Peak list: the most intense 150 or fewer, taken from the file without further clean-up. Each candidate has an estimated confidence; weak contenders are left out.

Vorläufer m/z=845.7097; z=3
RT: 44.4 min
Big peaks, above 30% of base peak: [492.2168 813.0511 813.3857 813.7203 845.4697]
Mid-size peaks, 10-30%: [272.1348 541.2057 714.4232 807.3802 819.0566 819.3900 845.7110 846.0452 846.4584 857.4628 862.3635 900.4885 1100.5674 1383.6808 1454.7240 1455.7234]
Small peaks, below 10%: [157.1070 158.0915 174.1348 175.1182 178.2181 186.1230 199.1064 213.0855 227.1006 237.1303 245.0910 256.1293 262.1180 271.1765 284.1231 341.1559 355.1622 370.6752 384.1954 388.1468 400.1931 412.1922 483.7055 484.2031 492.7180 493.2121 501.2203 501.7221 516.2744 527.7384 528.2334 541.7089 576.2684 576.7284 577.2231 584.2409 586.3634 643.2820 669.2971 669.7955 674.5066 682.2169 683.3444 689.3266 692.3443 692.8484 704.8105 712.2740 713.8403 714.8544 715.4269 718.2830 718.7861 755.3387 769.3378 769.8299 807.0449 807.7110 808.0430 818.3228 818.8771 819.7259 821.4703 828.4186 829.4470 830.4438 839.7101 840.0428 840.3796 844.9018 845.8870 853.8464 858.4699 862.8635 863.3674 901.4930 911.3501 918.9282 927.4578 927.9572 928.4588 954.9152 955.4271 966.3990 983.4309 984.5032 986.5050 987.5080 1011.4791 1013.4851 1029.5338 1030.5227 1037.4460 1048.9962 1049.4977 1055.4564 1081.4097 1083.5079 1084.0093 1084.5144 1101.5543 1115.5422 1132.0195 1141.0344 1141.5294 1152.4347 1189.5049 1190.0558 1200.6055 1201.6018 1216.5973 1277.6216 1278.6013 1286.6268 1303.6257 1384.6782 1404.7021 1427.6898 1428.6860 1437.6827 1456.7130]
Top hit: RDS[+79.9663]AGDRAGDAPGEAEADGAGLQLR - 99%
Formula: C97H160N35O43P; Calculated mass: 2534.1147 Da; Precursor error: -2.9 ppm; Matched intensity: 70%; Bond coverage: 14 of 24; Measured neutral mass: 2534.107 Da
Ion assignments: 813.3857 p-H3PO4+++ 13C, 813.0511 p-H3PO4+++, 813.7203 p-H3PO4+++ 13C2, 492.2168 b10-H3PO4++, 846.0452 p+++ 13C, 714.4232 y7, 845.7110 p+++, 1454.7240 y15, 541.2057 b10++, 1455.7234 y15 13C, 1383.6808 y14, 862.3635 b18-H3PO4++, 272.1348 b2, 1100.5674 y11, 900.4885 y9, 492.7180 b10-H3PO4++ 13C, 341.1559 b3-H3PO4, 1083.5079 y23-H3PO4++, 175.1182 y1, 862.8635 b18-H3PO4++ 13C, 829.4470 y8, 927.4578 y19++, 1384.6782 y14 13C, 715.4269 y7 13C, 1048.9962 y22++, 1049.4977 y22++ 13C, 1084.0093 y23-H3PO4++ 13C, 927.9572 y19++ 13C, 1029.5338 y10, 1286.6268 y13, 584.2409 b6-H3PO4, 669.2971 b14-H3PO4++, 541.7089 b10++ 13C, 769.3378 b16-H3PO4++, 718.2830 b14++, 840.0428 p-NH3+++, 1013.4851 y21++, 284.1231 internal-DAP, 586.3634 y5, 863.3674 b18-H3PO4++ 13C2, 901.4930 y9 13C, 692.3443 y14++, 576.7284 b11++, 853.8464 b17++, 527.7384 b11-H3PO4++, 484.2031 internal-PGEAE, 911.3501 b18++, 692.8484 y14++ 13C, 1141.5294 y24-H3PO4++ 13C, 669.7955 b14-H3PO4++ 13C, 840.3796 p-NH3+++ 13C, 1081.4097 b10, 704.8105 b15-H3PO4++, 755.3387 y23+++, 400.1931 internal-AGDR, 1152.4347 b11, 271.1765 y2-NH3, 412.1922 b4-H3PO4, 954.9152 b21-H3PO4++, 1084.5144 y23-H3PO4++ 13C2, 1437.6827 y15-NH3, 370.6752 b7-H3PO4++, 1132.0195 b24-H3PO4++, 683.3444 y14-H2O++, 818.3228 b16++, 1141.0344 y24-H3PO4++, 839.7101 p-H2O+++, 928.4588 y19++ 13C2, 158.0915 y1-NH3, 682.2169 b6, 830.4438 y8 13C, 718.7861 b14++ 13C, 355.1622 internal-APGE, 983.4309 b10-H3PO4, 576.2684 b12-H3PO4++, 157.1070 y1-H2O

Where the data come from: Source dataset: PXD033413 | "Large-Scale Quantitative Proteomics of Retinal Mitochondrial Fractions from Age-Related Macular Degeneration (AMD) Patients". This sample is of Homo sapiens origin. Sample conditions: material: retinal pigment epithelium, organelle-enriched fraction; clinical group: early AMD (Minnesota Grading System stage 2). Digestion of the proteins employed trypsin. Instrument used: Orbitrap Fusion Lumos.